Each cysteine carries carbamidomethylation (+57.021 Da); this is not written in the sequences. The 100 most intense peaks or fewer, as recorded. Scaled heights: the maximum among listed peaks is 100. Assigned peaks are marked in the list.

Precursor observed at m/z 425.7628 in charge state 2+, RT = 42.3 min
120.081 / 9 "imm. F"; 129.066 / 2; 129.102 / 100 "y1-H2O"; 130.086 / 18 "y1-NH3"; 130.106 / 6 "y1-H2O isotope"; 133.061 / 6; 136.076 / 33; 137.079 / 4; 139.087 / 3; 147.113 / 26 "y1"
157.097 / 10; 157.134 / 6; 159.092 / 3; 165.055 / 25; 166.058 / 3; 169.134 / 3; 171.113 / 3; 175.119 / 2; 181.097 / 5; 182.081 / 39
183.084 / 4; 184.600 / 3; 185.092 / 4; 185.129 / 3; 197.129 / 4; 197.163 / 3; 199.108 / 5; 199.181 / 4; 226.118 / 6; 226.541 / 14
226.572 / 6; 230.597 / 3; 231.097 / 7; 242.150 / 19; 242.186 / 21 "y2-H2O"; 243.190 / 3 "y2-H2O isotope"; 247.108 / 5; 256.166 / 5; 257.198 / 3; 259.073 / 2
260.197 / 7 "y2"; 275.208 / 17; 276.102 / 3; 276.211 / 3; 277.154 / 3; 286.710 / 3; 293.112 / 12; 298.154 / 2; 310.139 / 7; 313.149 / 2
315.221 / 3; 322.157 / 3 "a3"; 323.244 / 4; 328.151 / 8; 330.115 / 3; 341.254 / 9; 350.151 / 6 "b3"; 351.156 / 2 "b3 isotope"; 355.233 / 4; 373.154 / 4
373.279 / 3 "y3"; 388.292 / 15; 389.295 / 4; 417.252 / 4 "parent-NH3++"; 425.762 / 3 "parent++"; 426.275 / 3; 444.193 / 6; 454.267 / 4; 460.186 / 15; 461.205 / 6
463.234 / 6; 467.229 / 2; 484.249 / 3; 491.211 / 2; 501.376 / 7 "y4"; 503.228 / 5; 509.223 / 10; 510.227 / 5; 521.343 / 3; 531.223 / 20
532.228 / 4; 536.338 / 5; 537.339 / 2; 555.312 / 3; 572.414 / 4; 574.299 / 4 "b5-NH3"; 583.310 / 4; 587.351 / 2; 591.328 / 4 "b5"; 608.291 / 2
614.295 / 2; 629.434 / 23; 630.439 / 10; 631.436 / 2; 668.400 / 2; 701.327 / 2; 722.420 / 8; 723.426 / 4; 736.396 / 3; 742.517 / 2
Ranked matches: {"AMFKLLK": "85%"}
Mods: none
Calculated monoisotopic mass: 849.5146 Da
Precursor mass error: -4.2 ppm
Share of listed intensity explained: 30%
Cleavages seen: 4 of 6
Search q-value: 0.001
Species: Fervidobacterium pennivorans
Observed mass: 849.511 Da
Order not fixed by the main ion series: A1-F3
Probable co-eluting peptide: SPQM[Oxidation]ALGAIIKK (3+), giving 185.092 -> b2, 275.208 -> y2, 313.149 -> b3, 388.292 -> y3, 460.186 -> b4, 531.223 -> b5, 572.414 -> y5, 629.434 -> y6, 701.327 -> b7, 742.517 -> y7

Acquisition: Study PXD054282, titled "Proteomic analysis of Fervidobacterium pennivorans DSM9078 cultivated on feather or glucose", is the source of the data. The sample originates from Fervidobacterium pennivorans DSM 9078. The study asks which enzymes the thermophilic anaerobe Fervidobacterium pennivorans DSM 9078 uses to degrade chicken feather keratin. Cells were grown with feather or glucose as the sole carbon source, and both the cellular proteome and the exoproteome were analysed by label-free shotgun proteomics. Sample details: strain: DSM 9078; genome: CP003260. Digest: trypsin. For these measurements the instrument was Orbitrap Exploris 480.